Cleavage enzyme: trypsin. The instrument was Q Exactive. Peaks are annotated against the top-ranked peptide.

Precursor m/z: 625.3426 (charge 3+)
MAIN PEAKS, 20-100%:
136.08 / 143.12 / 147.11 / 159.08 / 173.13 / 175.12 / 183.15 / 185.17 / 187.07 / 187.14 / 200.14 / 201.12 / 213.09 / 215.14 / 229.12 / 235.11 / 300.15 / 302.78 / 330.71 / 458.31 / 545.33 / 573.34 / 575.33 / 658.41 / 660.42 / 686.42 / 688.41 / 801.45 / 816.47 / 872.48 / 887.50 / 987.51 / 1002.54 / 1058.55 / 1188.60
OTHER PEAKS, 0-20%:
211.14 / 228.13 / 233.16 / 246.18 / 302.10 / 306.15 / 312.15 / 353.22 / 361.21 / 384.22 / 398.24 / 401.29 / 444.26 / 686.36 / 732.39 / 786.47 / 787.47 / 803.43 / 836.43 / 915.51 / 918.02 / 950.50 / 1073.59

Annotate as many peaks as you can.
mz,ion
159.08,internal AD-CO
175.12,y1
187.07,internal AD
187.14,a2
201.12,internal DL-CO
215.14,b2
229.12,internal DL
300.15,internal ADL
302.10,internal DAD
444.26,b8++
458.31,y4
573.34,y5
575.33,b5
660.42,a6
686.42,y6
688.41,b6
801.45,y7
816.47,b7
872.48,y8
887.50,b8
987.51,y9
1002.54,b9
1058.55,y10
1188.60,b11

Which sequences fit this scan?
TLRGFLQADADLDALVR (confidence 99%)

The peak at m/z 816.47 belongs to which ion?
The peak at m/z 816.47 is b7: the first 7 residues (TLRGFLQ), charge 1+.

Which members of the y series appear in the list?
y1, y4, y5, y6, y7, y8, y9 and y10.